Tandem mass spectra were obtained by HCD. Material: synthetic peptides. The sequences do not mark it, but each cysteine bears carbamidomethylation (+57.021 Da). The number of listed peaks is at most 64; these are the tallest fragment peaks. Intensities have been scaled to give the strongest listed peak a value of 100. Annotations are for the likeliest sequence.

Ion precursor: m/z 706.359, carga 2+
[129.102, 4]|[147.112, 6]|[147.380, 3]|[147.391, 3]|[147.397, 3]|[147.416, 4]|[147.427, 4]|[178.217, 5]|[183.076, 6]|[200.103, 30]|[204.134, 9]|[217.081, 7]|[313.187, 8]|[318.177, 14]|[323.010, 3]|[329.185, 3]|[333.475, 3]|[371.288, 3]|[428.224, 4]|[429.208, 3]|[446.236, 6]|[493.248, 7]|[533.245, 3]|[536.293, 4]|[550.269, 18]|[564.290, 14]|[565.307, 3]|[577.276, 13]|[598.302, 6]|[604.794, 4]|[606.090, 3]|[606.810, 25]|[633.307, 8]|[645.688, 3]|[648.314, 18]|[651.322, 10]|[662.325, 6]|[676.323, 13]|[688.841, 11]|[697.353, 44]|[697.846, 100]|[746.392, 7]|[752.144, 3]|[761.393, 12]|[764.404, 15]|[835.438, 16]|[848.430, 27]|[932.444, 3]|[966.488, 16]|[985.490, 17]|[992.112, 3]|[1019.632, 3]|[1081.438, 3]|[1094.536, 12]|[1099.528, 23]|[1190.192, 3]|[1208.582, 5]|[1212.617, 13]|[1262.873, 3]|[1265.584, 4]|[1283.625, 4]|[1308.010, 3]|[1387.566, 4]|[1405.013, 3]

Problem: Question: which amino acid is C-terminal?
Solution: Lysine, symbol K.

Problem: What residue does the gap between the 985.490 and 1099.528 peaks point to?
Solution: Taking the difference yields 114.038, in agreement with asparagine (N), residue mass 114.043.

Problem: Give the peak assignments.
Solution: {"y(1) +K": 147.112, "y(2) +G": 204.134, "y(3) +N": 318.177, "y(4) +Q": 446.236, "y(5) +M": 577.276, "y(6) +A": 648.314, "y(7) +I": 761.393, "y(8) +S": 848.430, "y(9) +H": 985.490, "y(9)++": 493.248, "y(10) +N": 1099.528, "y(10)++": 550.269, "y(11) +I": 1212.617, "y(11)++": 606.810, "b(2) +AQ": 200.103, "b(3) +I": 313.187, "b(5) +NH": 564.290, "b(6) +S": 651.322, "b(7) +I": 764.404, "b(8) +A": 835.438, "b(9) +M": 966.488, "b(10) +Q": 1094.536, "b(11) +N": 1208.582, "b(11)++": 604.794, "b(12)++ +G": 633.307, "y(1)-H2O": 129.102, "y(4)-H2O": 428.224, "y(4)-NH3": 429.208, "y(11)-NH3++": 598.302, "y(12)-NH3++": 662.325, "b(2)-NH3": 183.076, "b(7)-H2O": 746.392, "a(5)": 536.293, "precursor-H2O++": 697.353, "precursor-NH3++": 697.846}

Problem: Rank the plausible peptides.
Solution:
#1 AQINHSIAMQNGK	99%

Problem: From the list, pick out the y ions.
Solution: y1, y2, y3, y4, y5, y6, y7, y8, y9, y10 and y11.

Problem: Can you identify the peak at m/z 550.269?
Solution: m/z 550.269: y(10)++, the last 10 residues (NHSIAMQNGK), charge 2+.

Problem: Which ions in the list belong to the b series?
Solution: b2, b3, b5, b6, b7, b8, b9, b10, b11 and b12.